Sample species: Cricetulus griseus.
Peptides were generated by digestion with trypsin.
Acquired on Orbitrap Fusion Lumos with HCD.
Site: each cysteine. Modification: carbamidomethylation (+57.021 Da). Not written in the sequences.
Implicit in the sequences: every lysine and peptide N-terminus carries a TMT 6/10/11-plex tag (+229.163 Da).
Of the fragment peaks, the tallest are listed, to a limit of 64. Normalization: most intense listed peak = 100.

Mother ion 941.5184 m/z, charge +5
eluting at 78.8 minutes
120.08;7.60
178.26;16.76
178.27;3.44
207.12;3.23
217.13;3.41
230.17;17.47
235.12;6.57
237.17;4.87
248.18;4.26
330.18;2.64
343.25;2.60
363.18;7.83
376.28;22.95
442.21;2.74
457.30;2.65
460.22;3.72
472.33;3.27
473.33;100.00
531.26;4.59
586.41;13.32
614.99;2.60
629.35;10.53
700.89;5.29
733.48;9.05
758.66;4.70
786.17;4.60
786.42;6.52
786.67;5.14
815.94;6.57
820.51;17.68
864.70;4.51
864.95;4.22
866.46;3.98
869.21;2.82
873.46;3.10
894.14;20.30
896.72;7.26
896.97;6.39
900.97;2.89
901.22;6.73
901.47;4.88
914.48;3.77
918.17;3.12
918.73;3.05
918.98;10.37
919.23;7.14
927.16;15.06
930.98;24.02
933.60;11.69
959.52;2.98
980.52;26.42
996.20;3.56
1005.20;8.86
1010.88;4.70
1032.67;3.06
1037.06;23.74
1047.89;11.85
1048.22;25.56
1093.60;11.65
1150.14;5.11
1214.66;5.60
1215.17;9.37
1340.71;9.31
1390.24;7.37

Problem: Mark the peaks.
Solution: y1 (376.28), y2 (473.33), y2(2+) (237.17), y3 (586.41), y4 (733.48), y5 (820.51), y6 (933.60), y7 (1032.67), b2 (457.30), b4 (629.35), b7 (914.48), b9(2+) (700.89), b11(2+) (815.94), b12(2+) (866.46), b13(2+) (930.98), b14(2+) (980.52), b15(2+) (1037.06), b16(2+) (1093.60), b17(2+) (1150.14), b18(2+) (1214.66), b20(2+) (1340.71), b20(3+) (894.14), b21(2+) (1390.24), b21(3+) (927.16), b22(3+) (959.52), b23(3+) (1005.20), b24(3+) (1047.89), internal PH-28 (207.12), internal PH (235.12), internal PHQ (363.18), internal QPFS (460.22), internal PFSQA (531.26), imm(F) (120.08), whole tag (230.17), b24(3+) iso1 (1048.22), b18(2+) iso1 (1215.17)

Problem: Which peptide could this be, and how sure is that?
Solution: NLGDVGEKETETEVLLLEHDVPHQPFSQAVLSFLPK (very high)

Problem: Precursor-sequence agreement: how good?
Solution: The calculated m/z comes out at 941.5166, for an error of +1.9 ppm.

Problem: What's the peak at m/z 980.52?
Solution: m/z 980.52 is due to b14(2+), that is, the first 14 residues (NLGDVGEKETETEV), charge 2+.